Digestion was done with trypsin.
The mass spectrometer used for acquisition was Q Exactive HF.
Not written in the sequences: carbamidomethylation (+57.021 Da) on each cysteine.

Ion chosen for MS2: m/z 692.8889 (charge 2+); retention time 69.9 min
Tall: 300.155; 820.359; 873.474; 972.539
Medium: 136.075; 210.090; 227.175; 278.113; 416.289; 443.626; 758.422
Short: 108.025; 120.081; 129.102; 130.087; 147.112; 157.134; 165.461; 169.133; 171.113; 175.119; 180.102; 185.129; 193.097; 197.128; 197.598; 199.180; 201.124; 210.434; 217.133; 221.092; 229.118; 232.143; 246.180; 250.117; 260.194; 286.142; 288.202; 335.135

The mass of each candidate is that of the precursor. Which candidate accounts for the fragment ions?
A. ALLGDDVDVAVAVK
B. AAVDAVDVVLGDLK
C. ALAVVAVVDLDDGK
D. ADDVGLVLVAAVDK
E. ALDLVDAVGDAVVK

E, namely ALDLVDAVGDAVVK. Series b and y, matched ions: 4 for A, 2 for B, 2 for C, 1 for D and 7 for E.

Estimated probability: 0.99
Matched peaks:
129.102	y1-H2O+
130.087	y1-NH3+
147.112	y1+
157.134	a2+
171.113	AV internal
185.129	b2+
201.124	LD-CO internal
229.118	LD internal
246.180	y2+
286.142	VDA internal
300.155	b3+
416.289	y4+
873.474	y9+
972.539	y10+